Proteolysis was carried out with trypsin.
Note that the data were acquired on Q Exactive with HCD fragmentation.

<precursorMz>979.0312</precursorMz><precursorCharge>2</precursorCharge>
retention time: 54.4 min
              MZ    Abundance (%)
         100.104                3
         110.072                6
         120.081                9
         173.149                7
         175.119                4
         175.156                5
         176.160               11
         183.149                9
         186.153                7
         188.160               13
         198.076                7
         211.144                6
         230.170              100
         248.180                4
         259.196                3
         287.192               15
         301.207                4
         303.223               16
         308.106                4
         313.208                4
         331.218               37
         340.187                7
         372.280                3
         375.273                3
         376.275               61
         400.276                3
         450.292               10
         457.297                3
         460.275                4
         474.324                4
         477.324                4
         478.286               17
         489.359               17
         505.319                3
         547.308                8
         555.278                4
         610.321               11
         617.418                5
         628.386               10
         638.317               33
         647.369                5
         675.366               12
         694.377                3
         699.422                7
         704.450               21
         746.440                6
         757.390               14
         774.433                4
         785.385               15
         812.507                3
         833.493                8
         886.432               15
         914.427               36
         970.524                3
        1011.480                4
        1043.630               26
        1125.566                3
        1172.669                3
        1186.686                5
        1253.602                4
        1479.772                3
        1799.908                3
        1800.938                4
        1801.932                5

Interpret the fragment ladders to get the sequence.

The precursor at m/z 979.0312, charge 2+, has a neutral mass of 1956.048 Da.

For the y series, read from the C-terminus and start from water plus a proton (19.018):
y1 376.275: +357.257 = K(+229.16)
y2 489.359: +113.084 = L/I
y3 617.418: +128.059 = Q
y4 704.450: +87.032 = S
y5 833.493: +129.043 = E
y7 1043.630: +210.137 = a gap (could be L/I + P, in either order)
y8 1172.669: +129.039 = E
y10 1479.772: +307.103 = a gap (could be C(+57.02) + F, in either order)
Spacing between the final y ion and MH+: 477.28 = a gap (could be F + T, after taking off the terminal +229.16, in either order)

Beginning at a proton (1.007), read the b ions from the N-terminus:
b1 331.218: +330.211 = T with the terminal +229.16
b2 478.286: +147.068 = F
b3 638.317: +160.031 = C(+57.02)
b4 785.385: +147.068 = F
b5 914.427: +129.042 = E
b6 1011.480: +97.053 = P
b8 1253.602: +242.122 = a gap (could be E + L/I, in either order)

Given the precursor mass, the b ion at 1011.480 and the y ion at 833.493 break bonds that are 113.09 apart: L/I

Result: [TMT6plex]-TFC[Carbamidomethyl]FEPLESQIK[TMT6plex], 1956.043 Da (calculated). The steps do not tell L from I, so the letters chosen there are not shown by the ladders.

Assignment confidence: 99%
What each peak is:
m/z 230.170: whole tag
m/z 376.275: y1
m/z 331.218: b1
m/z 914.427: b5
m/z 638.317: b3
m/z 1043.630: y7
m/z 704.450: y4
m/z 489.359: y2
m/z 478.286: b2
m/z 303.223: a1
m/z 785.385: b4
m/z 886.432: a5
m/z 757.390: a4
m/z 610.321: a3
m/z 450.292: a2
m/z 183.149: internal PL-CO
m/z 120.081: immonium F
m/z 833.493: y5
m/z 340.187: internal EPL
m/z 211.144: internal PL
m/z 617.418: y3
m/z 460.275: b2-H2O
m/z 1253.602: b8
m/z 308.106: internal FC[Carbamidomethyl]
m/z 555.278: internal PLESQ
m/z 1011.480: b6
m/z 1172.669: y8
m/z 970.524: prec-NH3++
m/z 1479.772: y10